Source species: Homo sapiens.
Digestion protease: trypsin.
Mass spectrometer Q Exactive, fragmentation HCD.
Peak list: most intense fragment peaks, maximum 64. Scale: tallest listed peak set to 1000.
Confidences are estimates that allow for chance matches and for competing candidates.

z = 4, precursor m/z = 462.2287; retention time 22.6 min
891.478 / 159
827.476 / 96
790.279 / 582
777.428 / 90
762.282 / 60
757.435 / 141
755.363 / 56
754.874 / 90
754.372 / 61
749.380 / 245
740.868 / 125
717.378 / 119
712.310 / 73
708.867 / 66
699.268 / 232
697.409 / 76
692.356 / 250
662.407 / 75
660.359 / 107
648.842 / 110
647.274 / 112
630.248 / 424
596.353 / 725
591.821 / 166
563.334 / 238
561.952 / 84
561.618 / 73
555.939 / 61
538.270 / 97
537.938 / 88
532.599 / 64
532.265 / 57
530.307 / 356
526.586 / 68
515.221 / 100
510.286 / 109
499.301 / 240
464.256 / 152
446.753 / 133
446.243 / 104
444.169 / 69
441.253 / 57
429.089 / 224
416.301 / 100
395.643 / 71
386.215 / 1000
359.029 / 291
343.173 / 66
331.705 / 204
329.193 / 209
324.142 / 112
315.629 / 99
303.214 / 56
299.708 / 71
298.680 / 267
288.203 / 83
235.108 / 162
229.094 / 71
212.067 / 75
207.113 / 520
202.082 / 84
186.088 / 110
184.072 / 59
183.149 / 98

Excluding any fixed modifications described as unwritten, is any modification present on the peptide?
Yes, as follows: oxidation on M12.

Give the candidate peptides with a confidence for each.
YANNSNYKNDVM(+15.99)IRK
Match confidence: almost certain, 99%

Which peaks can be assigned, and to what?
{"y2": 303.214, "y3": 416.301, "y4": 563.334, "y5": 662.407, "y5++": 331.705, "y6": 777.428, "y7": 891.478, "y7++": 446.243, "y8++": 510.286, "y9++": 591.821, "y10++": 648.842, "y11++": 692.356, "y12++": 749.380, "y13+++": 537.938, "y14+++": 561.618, "b2": 235.108, "y5-CH4SO++": 299.708, "y7-CH4SO": 827.476, "y11-CH4SO++": 660.359, "y12-CH4SO++": 717.378, "y12-NH3++": 740.868, "a2": 207.113, "y13+++ M+1": 538.270, "y14+++ M+1": 561.952}

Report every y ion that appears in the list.
y2, y3, y4, y5, y6, y7, y8, y9, y10, y11, y12, y13 and y14.

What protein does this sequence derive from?
Protein mago nashi homolog 2 (MAGOHB, Q96A72), residues 36 to 50; the same sequence is also encoded elsewhere (other genes: 1).

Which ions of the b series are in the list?
b2.